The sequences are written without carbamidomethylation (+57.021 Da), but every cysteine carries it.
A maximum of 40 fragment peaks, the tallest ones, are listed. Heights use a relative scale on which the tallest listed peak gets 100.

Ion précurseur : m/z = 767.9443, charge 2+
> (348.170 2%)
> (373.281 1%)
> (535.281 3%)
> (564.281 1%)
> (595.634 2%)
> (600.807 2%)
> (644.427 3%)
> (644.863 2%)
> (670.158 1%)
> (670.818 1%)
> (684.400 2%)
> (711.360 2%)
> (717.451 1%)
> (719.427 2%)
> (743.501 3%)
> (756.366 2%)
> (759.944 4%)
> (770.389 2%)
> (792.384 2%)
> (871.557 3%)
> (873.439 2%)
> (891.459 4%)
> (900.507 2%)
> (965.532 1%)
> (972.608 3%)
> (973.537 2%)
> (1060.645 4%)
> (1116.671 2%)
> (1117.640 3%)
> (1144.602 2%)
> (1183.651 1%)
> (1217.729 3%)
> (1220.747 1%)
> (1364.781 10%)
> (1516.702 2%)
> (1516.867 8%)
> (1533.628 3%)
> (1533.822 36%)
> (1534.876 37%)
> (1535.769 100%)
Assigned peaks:
y3 +LIK: 373.281
y5 +GK(+86.04): 644.427
y6 +V: 743.501
y7 +Q: 871.557
y8 +T: 972.608
y10 +GS: 1116.671
y11 +T: 1217.729
y12 +F: 1364.781
b8: 792.384
b9 +V: 891.459
b9-H2O: 873.439
b11-H2O: 1144.602
p: 1534.876
Possible identities:
- VAFTGSTQVGK(+86.04)LIK [0.40]

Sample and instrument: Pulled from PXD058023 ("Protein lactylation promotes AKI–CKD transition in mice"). The sample under study is from Mus musculus. Sample conditions: material: kidney. Peptides were produced with trypsin as the protease. Data were collected on timsTOF Pro. The software merged each recognised isotope cluster into one peak at charge 1.